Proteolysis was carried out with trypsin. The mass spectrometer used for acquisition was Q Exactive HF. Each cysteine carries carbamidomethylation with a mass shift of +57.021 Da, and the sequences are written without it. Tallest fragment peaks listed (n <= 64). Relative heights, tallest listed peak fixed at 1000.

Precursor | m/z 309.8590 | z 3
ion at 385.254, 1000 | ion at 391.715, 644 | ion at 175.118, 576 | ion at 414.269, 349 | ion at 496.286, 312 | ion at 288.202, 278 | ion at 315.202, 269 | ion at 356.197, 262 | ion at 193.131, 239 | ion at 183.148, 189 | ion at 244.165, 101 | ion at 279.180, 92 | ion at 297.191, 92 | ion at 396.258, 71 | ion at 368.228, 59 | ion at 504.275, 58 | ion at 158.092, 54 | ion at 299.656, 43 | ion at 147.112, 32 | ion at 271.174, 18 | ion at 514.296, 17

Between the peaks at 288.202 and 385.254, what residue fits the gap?
That is a gap of 97.052, so it matches proline (P) (residue mass 97.053).

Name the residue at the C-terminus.
The residue is arginine (R).

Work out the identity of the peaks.
y1 (175.12), y2 (288.20), y3 (385.25), y3^2 (193.13), y4 (514.30), b3 (315.20), b4 (414.27), y1-NH3 (158.09), y2-NH3 (271.17), y3-NH3 (368.23), y4-H2O (496.29), b3-H2O (297.19), b4-H2O (396.26)

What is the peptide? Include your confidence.
  KSVVEPLR [confident]

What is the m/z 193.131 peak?
m/z: 193.131 | Ion: y3^2 | Description: the last 3 residues (PLR), charge 2+

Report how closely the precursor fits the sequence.
With a calculated m/z of 309.8589, the error comes to +0.3 ppm.